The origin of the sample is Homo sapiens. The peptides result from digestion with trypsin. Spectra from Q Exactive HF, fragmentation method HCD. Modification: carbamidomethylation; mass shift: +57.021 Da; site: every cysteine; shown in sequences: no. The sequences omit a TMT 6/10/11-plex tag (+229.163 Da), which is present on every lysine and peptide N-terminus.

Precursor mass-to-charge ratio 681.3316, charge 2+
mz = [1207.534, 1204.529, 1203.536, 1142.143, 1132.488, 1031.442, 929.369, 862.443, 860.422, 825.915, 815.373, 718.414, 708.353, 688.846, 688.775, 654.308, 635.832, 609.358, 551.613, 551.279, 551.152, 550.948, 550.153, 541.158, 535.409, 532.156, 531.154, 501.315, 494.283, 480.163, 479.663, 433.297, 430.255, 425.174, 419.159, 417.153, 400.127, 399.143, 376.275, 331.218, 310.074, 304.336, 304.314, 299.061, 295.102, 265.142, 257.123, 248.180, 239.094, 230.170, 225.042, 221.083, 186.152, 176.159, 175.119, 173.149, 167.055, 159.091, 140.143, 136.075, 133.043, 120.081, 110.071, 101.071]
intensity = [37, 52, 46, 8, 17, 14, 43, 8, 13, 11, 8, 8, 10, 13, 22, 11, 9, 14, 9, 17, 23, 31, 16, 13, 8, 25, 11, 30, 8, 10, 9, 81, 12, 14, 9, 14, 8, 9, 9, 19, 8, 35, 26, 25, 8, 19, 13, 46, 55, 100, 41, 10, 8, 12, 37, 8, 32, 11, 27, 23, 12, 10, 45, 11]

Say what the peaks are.
intact tag 230.17, y2 433.30, b5 929.37, imm. Y 136.08, b1 331.22, y6 1031.44, imm. C(cam) 133.04, b3 654.31, y4 708.35, y1 376.28

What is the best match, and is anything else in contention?
TCYCDGK (90%)

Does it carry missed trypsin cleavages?
There are none.